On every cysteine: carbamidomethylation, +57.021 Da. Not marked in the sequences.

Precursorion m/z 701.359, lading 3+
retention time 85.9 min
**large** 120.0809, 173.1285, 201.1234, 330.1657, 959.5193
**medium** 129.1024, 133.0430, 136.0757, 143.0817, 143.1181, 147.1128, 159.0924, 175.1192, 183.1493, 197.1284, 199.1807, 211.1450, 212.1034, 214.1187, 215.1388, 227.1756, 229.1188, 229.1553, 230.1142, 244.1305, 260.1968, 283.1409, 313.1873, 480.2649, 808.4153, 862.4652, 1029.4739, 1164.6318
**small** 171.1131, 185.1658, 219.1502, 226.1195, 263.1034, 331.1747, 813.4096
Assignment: (+43.01)-VACIGAWHPAHVQWTVAR [speculative, 30%]; alternatively anything else [fair, 70%]
Observed mass: 2101.055 Da
What each peak is: Imm-C(cam) = 133.0430, b1 = 143.0817, Imm-W = 159.0924, y1 = 175.1192, b2 = 214.1187, y14++ = 808.4153, y10 = 1164.6318

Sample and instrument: Taxonomy: Sporothrix sp. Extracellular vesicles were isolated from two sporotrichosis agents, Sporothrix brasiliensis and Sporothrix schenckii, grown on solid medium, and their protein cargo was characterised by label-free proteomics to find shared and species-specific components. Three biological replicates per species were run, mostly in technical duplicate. EVs lyophilized, bead-lysed in 8 M urea, reduced (DTT), alkylated (iodoacetamide), trypsin-digested, stage-tip desalted; nanoLC C18 90-min gradient on Orbitrap Exploris 480, DDA with HCD. Proteins were subjected to digestion with trypsin. These are HCD spectra acquired on Orbitrap Exploris 480.